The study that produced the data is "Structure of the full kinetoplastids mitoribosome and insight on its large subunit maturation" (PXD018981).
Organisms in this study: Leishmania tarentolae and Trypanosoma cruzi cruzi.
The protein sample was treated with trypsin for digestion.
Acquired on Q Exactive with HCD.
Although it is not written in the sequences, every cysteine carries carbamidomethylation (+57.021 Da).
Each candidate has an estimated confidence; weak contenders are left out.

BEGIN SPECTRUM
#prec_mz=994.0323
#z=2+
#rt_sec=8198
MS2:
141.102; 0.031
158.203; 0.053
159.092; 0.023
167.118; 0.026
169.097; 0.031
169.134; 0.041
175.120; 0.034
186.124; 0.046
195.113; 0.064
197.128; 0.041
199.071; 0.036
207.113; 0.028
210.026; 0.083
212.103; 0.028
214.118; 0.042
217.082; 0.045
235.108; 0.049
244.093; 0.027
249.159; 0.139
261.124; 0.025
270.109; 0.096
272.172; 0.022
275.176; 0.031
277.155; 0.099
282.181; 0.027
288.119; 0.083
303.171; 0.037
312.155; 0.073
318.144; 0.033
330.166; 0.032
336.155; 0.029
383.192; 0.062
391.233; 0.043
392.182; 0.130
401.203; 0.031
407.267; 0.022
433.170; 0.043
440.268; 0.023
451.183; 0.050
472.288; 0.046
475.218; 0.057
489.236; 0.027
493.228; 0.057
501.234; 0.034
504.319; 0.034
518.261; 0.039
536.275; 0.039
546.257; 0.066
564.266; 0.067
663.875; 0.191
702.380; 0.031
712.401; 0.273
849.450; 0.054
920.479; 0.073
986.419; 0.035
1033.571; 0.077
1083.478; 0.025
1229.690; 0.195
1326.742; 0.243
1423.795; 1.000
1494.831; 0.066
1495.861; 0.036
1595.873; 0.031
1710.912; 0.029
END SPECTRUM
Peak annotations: y1 175.120 | y2 272.172 | y4 472.288 | y6 702.380 | y7 849.450 | y8 920.479 | y9 1033.571 | y11 1229.690 | y12 1326.742 | y12 2+ 663.875 | y13 1423.795 | y13 2+ 712.401 | y14 1494.831 | y15 1595.873 | y16 1710.912 | b2 277.155 | b3 392.182 | b4 493.228 | b5 564.266 | b4-H2O 475.218 | b5-H2O 546.257 | a2 249.159 | a5 536.275 | internal AP-CO 141.102 | internal PP-CO 167.118 | internal AP 169.097 | internal PV-CO 169.134 | internal PP 195.113 | internal PV 197.128 | internal DT-H2O 199.071 | internal DT 217.082 | internal DTA-H2O 270.109 | internal DTA 288.119 | internal LDT-H2O 312.155 | internal LDT 330.166 | internal PPPV 391.233 | internal LDTA 401.203 | internal PPVI 407.267 | internal PPPVI 504.319
Likeliest peptide: YLDTAPPPVIAFTESLPR (confidence 99%)
Modifications: none
Formula: C93H143N21O27
Explained intensity: 80%
Bonds covered: 13 of 17
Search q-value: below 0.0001
Taxon: Leishmania tarentolae
Neutral mass: 1986.050 Da
Order taken from the database: Y1-L2, P8-V9, T13-E14, S15-L16